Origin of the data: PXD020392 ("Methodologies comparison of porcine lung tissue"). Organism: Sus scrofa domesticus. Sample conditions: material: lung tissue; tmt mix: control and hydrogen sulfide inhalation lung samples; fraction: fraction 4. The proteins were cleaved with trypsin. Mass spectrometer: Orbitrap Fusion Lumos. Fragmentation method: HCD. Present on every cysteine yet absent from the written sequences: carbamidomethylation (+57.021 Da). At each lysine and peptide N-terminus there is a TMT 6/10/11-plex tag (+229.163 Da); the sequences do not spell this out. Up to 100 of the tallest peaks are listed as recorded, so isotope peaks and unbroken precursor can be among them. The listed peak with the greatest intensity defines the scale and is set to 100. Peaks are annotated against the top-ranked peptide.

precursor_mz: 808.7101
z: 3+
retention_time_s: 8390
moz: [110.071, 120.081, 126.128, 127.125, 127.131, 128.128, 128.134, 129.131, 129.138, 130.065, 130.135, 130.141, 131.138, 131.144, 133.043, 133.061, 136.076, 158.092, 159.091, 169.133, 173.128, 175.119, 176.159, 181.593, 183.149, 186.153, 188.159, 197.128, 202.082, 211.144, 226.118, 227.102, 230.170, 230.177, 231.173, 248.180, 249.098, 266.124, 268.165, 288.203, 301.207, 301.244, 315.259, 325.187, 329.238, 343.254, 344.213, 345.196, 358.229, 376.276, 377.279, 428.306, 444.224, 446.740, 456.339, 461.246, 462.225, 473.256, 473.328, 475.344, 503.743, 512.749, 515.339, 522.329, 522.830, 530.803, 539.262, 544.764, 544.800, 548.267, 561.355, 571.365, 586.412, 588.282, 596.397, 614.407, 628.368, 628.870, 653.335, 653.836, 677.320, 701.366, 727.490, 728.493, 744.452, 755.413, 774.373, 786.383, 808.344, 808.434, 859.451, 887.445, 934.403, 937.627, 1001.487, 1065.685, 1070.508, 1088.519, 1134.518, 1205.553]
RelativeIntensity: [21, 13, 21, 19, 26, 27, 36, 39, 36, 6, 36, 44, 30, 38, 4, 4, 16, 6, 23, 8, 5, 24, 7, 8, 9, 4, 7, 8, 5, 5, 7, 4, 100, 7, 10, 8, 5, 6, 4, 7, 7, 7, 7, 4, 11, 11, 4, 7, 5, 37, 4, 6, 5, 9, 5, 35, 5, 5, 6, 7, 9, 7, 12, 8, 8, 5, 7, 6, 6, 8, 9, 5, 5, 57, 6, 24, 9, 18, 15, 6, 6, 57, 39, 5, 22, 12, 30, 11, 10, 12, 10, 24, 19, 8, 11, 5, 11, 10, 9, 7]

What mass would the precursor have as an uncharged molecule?
Multiplying (m/z − 1.00728) by 3 gives a neutral mass of 2423.108 Da.

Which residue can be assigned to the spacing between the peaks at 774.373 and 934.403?
It works out to 160.030, which fits cysteine (C) with carbamidomethylation (residue mass 160.031).

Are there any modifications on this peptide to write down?
Nope.

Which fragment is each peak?
tag reporter 126.128
tag reporter 127.125
tag reporter 127.131
tag reporter 128.128
tag reporter 128.134
tag reporter 129.131
tag reporter 129.138
tag reporter 130.135
tag reporter 130.141
tag reporter 131.138
tag reporter 131.144
C(cam) immonium 133.043
y1-17 158.092
W immonium 159.091
y1 175.119
whole tag 230.170
whole tag isotope 231.173
b1 344.213
y4-17 444.224
y4 461.246
b2 473.256
b3 588.282
y6 677.320
b4 701.366
y7 774.373
a5 859.451
b5 887.445
y8 934.403
b6 1001.487
b7-18 1070.508
b7 1088.519
y10 1134.518
y11 1205.553

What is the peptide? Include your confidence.
NEDLWNSMASICPTDGTQR (very high, 99%)

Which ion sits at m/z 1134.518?
The signal at m/z 1134.518 corresponds to y10, namely the last 10 residues (SICPTDGTQR), charge 1+.

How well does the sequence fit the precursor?
The error is +1.5 ppm relative to the theoretical m/z of 808.7089.

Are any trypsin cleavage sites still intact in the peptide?
No missed sites.

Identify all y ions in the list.
y1, y4, y6, y7, y8, y10 and y11.